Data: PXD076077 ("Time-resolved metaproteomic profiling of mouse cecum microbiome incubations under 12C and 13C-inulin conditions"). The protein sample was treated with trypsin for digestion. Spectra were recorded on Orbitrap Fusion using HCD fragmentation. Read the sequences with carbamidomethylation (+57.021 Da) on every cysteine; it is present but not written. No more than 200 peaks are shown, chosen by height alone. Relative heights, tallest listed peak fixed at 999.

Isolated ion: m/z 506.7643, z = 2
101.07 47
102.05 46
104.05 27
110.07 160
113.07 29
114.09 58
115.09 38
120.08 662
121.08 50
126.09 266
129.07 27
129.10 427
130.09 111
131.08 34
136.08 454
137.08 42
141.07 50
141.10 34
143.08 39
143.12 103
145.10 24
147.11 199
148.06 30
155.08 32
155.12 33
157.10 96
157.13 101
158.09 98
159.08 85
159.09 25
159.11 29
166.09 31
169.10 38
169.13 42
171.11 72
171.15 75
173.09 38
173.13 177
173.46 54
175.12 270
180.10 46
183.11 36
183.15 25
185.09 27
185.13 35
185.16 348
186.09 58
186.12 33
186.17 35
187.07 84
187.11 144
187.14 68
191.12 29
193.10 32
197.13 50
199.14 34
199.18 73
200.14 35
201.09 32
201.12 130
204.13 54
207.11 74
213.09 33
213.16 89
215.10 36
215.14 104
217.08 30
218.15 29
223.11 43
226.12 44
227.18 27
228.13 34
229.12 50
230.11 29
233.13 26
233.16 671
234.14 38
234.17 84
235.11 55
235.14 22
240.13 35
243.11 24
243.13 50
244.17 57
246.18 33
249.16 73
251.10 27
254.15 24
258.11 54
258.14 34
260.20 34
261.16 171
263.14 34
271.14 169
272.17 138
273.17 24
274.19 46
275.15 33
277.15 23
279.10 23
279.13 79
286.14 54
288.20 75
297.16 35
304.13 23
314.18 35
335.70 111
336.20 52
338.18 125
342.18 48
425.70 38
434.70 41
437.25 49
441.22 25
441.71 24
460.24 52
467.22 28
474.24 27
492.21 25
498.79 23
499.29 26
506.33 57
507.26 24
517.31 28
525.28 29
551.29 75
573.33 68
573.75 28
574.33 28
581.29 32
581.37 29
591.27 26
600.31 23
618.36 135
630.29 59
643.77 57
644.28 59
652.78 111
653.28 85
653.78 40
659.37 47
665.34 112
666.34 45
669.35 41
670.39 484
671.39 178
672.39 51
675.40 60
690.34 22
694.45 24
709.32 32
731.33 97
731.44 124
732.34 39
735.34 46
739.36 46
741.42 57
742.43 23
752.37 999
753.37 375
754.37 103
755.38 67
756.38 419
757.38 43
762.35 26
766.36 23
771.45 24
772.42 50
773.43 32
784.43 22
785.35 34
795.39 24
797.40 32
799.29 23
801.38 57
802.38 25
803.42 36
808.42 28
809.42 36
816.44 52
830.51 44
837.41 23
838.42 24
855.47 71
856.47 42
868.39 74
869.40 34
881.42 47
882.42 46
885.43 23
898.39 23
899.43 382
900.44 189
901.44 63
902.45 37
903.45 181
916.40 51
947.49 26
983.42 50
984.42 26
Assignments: 175.12: y1+ +R, 274.19: y2+ +V, 437.25: y3+ +Y, 551.29: y4+ +N, 665.34: y5+ +N, 752.37: y6+ +S, 899.43: y7+ +F, 261.16: b2+ +IF, 158.09: y1-NH3+, 735.34: y6-NH3+, 881.42: y7-H2O+, 441.22: y7-H2O++, 233.16: a2+, 120.08: imm(F), 136.08: imm(Y), 121.08: imm(F) iso1, 137.08: imm(Y) iso1, 234.17: a2+ iso1, 441.71: y7-H2O++ iso1, 666.34: y5+ iso1, 753.37: y6+ iso1, 754.37: y6+ iso2, 755.38: y6+ iso3, 900.44: y7+ iso1, 901.44: y7+ iso2, 902.45: y7+ iso3
Proposed peptide: IFSNNYVR
Certainty: almost certain, 99%
Next best: none
Modified residues: none | Formula: C46H69N13O13 | Theoretical neutral mass: 1011.5138 Da | Precursor error: +0.3 ppm | Intensity explained: 33% | Bond coverage: 7 of 7 | Observed mass: 1011.514 Da | Order taken from the database: none
Apparently also in the isolation window: GVNAPGVEIR (2+, m/z 506.28): 157.10: b2+, 271.14: b3+, 288.20: y2+, 342.18: b4+, 573.33: y5+, 670.39: y6+, 741.42: y7+, 855.47: y8+